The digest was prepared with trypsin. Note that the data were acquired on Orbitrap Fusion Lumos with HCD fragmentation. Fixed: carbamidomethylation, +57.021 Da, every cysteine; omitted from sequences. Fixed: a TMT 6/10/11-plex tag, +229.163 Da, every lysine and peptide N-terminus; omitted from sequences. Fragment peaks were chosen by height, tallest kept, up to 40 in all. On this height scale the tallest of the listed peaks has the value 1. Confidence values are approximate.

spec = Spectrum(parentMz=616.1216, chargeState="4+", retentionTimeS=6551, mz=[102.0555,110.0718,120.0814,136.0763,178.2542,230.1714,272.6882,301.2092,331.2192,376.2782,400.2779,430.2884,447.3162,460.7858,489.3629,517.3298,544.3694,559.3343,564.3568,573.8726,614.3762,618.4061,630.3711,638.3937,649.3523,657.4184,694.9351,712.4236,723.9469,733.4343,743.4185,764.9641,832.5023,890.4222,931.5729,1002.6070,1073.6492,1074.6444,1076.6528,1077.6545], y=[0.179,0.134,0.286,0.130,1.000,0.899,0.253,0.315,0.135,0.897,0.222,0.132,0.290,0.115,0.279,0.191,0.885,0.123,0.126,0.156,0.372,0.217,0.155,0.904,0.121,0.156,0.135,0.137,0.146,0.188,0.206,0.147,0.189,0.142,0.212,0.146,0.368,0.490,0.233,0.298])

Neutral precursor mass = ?
The expression (m/z − 1.00728) × 4 evaluates to 2460.457 Da.

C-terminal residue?
Lysine (K)

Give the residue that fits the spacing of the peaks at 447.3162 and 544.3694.
Between the peaks lies a gap of 97.0532, matching proline (P), for which the residue mass is 97.0528.

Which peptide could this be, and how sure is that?
1. AKDFLLEIGTEEIPAK [high]

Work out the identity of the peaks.
376.2782 = y1+, 447.3162 = y2+, 544.3694 = y3+, 272.6882 = y3++, 301.2092 = b1+, 460.7858 = b4++, 517.3298 = b5++, 573.8726 = b6++, 638.3937 = b7++, 694.9351 = b8++, 430.2884 = y2-NH3+, 764.9641 = b10-H2O++, 102.0555 = imm E, 120.0814 = imm F, 230.1714 = intact tag

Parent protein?
Glycine--tRNA ligase beta subunit (glyS, B8FUJ0), residues 2 to 17.

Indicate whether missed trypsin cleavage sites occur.
Total missed: 1 (after K2).

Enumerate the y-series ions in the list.
y1, y2 and y3.